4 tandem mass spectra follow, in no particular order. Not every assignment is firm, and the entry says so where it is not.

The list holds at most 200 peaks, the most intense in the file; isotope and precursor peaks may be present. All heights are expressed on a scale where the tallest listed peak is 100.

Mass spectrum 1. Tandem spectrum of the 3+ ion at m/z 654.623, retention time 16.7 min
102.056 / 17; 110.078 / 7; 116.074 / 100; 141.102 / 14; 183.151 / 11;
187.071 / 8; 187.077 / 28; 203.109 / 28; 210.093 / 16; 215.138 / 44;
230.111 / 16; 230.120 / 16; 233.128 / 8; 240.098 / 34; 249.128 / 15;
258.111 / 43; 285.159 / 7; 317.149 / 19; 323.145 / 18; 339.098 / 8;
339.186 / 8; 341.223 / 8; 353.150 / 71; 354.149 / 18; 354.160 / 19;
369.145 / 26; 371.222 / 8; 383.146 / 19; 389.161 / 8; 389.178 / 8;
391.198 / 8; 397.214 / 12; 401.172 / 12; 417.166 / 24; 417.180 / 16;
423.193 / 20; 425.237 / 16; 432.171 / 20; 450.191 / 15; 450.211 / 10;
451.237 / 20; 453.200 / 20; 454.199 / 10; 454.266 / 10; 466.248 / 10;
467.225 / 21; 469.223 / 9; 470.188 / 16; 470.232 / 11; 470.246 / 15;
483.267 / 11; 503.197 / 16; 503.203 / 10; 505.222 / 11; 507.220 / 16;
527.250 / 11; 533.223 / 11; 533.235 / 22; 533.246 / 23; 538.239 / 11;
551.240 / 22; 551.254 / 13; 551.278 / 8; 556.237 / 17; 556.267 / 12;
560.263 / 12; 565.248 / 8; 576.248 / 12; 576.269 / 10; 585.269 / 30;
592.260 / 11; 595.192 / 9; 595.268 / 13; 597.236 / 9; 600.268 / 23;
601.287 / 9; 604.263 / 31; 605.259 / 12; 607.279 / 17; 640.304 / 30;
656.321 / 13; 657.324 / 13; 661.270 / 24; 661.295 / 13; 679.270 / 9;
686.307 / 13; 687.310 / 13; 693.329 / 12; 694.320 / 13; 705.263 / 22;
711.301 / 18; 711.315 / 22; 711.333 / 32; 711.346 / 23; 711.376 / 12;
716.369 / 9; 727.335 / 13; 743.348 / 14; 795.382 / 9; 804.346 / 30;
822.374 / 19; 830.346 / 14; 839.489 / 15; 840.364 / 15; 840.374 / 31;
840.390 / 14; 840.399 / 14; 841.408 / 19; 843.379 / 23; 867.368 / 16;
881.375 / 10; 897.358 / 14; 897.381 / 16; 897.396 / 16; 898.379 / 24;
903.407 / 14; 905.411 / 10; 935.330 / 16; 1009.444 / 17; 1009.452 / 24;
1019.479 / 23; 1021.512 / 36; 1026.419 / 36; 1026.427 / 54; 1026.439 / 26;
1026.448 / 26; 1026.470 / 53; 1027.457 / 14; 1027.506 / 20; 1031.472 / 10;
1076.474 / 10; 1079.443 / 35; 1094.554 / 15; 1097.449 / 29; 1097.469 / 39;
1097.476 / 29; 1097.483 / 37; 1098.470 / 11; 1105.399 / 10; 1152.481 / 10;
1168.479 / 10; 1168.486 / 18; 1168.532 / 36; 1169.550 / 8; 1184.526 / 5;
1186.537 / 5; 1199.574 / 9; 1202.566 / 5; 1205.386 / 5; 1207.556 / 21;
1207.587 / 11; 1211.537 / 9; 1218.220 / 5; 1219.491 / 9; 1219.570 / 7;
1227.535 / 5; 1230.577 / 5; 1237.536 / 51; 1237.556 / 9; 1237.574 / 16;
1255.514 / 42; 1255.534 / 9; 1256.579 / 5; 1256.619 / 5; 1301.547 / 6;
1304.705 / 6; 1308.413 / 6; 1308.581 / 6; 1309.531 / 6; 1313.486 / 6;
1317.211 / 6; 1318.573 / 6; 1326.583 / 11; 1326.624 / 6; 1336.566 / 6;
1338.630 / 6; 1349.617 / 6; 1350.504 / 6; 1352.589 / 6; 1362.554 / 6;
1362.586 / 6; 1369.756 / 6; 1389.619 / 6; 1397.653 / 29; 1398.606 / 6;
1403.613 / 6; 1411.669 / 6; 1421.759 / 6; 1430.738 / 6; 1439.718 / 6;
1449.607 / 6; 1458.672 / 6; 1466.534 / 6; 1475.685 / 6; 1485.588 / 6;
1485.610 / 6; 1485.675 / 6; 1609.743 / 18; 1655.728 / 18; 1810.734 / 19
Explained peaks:
| m/z | ion |
|---|---|
| 102.056 | a1 |
| 116.074 | y1 |
| 203.109 | y2 |
| 230.111 | internal AAS |
| 240.098 | internal AEG-H2O |
| 258.111 | internal AEG |
| 317.149 | internal SAAS |
| 353.150 | b4-H2O |
| 354.149 | b4-H2O M+1 |
| 354.160 | b4-H2O M+1 |
| 391.198 | y4 |
| 450.191 | b5-H2O |
| 470.232 | internal PTAAE |
| 527.250 | internal PTAAEG |
| 551.240 | b6-H2O |
| 565.248 | y6 |
| 640.304 | b7 |
| 693.329 | b8-H2O |
| 711.333 | b8 |
| 822.374 | b9-H2O |
| 840.374 | b9 |
| 897.396 | b10 |
| 1026.439 | b11 |
| 1027.457 | b11 M+1 |
| 1079.443 | b12-H2O |
| 1097.476 | b12 |
| 1098.470 | b12 M+1 |
| 1168.532 | b13 |
| 1169.550 | b13 M+1 |
| 1237.536 | b14-H2O |
| 1255.514 | b14 |
| 1308.581 | b15-H2O |
| 1326.583 | b15 |
| 1397.653 | b16 |
Call: EPGSPTAAEGEAASAASSTSSP (confident, 99%)
Elemental formula: C78H124N22O37
Residues the ladder does not order: E1-A7, T19-S20

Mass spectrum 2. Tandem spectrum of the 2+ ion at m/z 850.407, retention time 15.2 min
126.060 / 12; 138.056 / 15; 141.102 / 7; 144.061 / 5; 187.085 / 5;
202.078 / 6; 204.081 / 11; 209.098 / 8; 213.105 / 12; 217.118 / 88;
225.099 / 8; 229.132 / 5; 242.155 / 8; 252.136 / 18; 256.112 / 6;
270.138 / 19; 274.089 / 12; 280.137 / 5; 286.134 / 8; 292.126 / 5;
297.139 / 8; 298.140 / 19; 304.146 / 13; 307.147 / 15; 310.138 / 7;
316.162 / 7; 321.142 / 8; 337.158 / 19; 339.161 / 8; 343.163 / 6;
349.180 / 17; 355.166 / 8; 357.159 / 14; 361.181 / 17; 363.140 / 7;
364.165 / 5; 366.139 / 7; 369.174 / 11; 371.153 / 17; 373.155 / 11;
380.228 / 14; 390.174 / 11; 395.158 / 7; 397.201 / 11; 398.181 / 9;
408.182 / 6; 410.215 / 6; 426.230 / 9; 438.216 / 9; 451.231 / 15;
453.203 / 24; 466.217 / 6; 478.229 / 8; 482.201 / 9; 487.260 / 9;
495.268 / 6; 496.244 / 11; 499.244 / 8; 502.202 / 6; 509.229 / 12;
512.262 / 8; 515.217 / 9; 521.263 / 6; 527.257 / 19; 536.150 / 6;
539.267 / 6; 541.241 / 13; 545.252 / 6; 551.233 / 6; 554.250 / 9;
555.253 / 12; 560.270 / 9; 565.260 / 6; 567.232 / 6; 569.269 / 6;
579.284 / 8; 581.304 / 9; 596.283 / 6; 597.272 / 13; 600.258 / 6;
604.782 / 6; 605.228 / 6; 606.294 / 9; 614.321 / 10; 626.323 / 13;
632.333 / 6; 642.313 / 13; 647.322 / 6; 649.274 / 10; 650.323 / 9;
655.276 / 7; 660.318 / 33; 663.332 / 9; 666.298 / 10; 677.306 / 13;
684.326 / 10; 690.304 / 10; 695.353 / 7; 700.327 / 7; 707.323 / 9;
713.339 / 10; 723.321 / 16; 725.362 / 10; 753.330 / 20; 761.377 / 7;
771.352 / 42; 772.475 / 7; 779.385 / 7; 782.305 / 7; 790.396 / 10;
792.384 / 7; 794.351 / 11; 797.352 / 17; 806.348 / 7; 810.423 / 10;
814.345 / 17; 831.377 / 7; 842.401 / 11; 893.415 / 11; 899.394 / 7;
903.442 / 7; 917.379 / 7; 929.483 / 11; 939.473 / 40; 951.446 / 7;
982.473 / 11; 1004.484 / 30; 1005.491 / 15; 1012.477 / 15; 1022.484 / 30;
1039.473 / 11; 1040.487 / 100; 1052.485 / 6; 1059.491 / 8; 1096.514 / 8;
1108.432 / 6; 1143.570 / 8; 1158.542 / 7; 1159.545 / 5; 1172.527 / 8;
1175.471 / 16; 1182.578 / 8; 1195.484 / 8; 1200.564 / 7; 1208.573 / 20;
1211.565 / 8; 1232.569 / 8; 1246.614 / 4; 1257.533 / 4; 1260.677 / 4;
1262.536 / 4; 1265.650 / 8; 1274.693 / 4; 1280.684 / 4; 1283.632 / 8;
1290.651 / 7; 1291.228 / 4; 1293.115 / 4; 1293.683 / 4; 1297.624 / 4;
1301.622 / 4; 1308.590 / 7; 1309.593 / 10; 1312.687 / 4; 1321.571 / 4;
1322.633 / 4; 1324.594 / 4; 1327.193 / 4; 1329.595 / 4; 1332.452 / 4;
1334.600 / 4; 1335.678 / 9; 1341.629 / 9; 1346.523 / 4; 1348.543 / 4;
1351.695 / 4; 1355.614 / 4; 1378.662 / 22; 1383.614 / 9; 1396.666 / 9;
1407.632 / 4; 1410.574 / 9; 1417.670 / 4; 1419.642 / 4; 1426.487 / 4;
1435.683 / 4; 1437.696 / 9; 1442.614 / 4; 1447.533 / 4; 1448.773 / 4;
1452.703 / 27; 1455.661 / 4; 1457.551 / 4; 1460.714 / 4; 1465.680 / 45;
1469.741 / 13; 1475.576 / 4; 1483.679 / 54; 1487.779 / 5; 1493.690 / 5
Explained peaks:
| m/z | ion |
|---|---|
| 217.118 | y2 |
| 286.134 | y3-H2O |
| 298.140 | internal PEA |
| 304.146 | y3 |
| 310.138 | b3-H2O |
| 343.163 | internal SSPA |
| 478.229 | b5-H2O |
| 496.244 | b5 |
| 545.252 | y6-H2O |
| 579.284 | b6-H2O |
| 597.272 | b6 |
| 642.313 | y7-H2O |
| 660.318 | y7 |
| 666.298 | b7-H2O |
| 684.326 | b7 |
| 753.330 | b8-H2O |
| 761.377 | y8 |
| 771.352 | b8 |
| 929.483 | y10 |
| 939.473 | b10 |
| 1022.484 | b11-H2O |
| 1040.487 | b11 |
| 1208.573 | b13 |
| 1283.632 | y14-H2O |
| 1301.622 | y14 |
| 1309.593 | b14 |
| 1378.662 | b15-H2O |
| 1396.666 | b15 |
| 1465.680 | b16-H2O |
| 1483.679 | b16 |
Call: TPEAPTSSPATPATSSPT (confident, 98%)
Elemental formula: C71H114N18O30
Residues the ladder does not order: T1-A4, P9-A10, P12-A13, P17-T18

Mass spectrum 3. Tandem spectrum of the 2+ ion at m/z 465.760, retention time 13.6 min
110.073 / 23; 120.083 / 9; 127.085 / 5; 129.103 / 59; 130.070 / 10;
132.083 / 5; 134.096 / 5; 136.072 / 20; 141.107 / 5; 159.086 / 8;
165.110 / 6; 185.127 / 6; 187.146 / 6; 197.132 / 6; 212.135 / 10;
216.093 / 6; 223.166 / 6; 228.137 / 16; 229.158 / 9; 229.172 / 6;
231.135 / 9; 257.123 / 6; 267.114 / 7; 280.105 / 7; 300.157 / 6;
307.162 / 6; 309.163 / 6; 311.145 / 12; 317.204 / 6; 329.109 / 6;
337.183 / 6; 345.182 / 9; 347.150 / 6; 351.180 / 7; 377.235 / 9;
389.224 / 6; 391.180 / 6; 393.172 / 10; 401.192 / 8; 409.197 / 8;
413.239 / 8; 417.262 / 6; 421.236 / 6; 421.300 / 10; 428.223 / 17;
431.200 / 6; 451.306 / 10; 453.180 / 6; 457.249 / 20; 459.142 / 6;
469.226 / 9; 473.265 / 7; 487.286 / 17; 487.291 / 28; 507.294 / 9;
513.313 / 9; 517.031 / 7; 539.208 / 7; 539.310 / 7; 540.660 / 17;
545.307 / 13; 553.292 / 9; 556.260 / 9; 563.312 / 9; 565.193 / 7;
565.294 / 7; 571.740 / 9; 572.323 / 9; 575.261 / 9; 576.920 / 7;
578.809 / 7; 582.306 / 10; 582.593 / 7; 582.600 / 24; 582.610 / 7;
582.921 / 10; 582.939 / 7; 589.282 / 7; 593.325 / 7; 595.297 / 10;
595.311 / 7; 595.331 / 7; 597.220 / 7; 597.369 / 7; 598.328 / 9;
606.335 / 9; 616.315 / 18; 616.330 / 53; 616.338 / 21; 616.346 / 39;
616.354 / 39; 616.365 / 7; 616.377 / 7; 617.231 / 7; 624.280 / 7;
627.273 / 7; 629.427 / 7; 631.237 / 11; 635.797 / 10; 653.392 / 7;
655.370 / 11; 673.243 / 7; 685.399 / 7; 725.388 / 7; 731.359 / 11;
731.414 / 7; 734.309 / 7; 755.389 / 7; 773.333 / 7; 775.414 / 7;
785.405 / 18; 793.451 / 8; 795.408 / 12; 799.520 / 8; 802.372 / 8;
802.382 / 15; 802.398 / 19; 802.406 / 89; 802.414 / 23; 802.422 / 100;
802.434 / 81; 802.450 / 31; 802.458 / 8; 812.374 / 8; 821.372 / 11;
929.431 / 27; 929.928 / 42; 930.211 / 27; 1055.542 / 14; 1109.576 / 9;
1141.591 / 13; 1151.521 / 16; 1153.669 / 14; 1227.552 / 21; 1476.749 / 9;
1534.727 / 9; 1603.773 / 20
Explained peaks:
| m/z | ion |
|---|---|
| 300.157 | y4-NH3 |
| 317.204 | y4 |
| 345.182 | y10 2+ |
| 457.249 | p-NH3 2+ |
| 539.310 | b7-H2O |
| 785.405 | y11-NH3 |
| 802.414 | y11 |
Call: KISGGGGGGKGG-[Amidated] (tentative, 60%) / KTPFRGPQ (doubtful, 10%)
More than one peptide fits the precursor and some of the fragments.

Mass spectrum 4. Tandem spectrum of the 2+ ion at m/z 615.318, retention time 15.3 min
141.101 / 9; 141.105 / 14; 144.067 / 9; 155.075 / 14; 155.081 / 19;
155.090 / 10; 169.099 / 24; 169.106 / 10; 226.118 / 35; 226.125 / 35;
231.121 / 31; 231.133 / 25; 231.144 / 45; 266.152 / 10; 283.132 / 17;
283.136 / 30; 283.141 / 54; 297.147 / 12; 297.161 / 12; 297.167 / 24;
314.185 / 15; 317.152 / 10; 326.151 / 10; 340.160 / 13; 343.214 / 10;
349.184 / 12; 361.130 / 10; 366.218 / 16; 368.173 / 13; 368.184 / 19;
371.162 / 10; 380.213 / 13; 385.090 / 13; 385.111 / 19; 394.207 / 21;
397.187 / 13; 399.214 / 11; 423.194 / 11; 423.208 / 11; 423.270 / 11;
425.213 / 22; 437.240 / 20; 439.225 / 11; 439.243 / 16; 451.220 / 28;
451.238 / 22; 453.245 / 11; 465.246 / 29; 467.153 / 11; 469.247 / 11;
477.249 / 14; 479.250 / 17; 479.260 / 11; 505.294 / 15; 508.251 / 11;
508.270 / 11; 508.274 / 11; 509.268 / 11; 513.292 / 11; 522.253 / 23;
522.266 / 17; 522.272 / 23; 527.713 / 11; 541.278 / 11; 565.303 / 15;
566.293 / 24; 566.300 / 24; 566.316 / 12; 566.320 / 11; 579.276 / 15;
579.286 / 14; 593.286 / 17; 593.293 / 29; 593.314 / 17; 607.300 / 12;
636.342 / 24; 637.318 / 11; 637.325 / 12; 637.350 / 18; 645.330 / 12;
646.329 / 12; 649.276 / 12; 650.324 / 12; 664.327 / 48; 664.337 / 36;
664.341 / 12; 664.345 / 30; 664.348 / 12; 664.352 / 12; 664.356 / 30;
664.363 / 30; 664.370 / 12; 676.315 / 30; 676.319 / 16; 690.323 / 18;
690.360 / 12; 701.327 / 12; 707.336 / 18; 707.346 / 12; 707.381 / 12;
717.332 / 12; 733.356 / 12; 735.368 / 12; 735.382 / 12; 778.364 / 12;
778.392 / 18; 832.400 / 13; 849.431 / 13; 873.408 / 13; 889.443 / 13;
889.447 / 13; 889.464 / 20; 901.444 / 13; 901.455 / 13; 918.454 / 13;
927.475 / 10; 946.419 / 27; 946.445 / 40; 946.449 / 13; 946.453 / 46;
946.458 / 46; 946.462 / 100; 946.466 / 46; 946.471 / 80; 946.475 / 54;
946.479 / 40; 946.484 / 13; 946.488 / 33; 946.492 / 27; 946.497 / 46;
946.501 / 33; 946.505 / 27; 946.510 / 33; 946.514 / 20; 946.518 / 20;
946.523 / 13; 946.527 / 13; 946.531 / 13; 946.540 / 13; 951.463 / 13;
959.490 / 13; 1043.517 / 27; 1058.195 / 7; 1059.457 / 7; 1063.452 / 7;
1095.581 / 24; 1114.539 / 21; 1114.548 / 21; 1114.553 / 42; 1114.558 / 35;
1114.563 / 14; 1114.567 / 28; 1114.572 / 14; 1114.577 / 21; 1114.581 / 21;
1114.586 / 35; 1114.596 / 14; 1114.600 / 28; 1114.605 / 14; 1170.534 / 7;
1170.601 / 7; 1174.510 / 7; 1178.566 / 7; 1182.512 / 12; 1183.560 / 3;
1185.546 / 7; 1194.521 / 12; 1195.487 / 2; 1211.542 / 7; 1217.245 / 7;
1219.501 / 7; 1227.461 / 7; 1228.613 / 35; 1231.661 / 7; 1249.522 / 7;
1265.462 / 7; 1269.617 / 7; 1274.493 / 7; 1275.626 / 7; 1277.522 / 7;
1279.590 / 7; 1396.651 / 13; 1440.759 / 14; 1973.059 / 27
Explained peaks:
| m/z | ion |
|---|---|
| 155.081 | b2 |
| 169.099 | y2-H2O |
| 226.118 | b3 |
| 266.152 | y3-H2O |
| 366.218 | a5 |
| 394.207 | b5 |
| 465.246 | b6 |
| 469.247 | y6 |
| 522.266 | b7 |
| 566.293 | y7 |
| 636.342 | a9 |
| 637.325 | y8 |
| 637.350 | a9 M+1 |
| 646.329 | b9-H2O |
| 664.345 | b9 |
| 889.443 | b12 |
| 946.475 | b13 |
| 1043.517 | b14 |
| 1114.563 | b15 |
Call: GPAPAAGAAPAGGPAP (fairly confident, 90%)
Elemental formula: C54H84N16O17
Residues the ladder does not order: G1-P2, P4-A5, A11-G12

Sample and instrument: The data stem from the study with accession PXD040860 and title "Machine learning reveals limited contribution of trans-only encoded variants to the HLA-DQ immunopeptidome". Organism: Homo sapiens. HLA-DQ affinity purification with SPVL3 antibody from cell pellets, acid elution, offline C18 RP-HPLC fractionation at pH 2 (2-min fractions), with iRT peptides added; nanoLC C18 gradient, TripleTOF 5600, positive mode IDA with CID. The peptides went into the measurement without being digested by a protease. The measurements were made on TripleTOF 5600.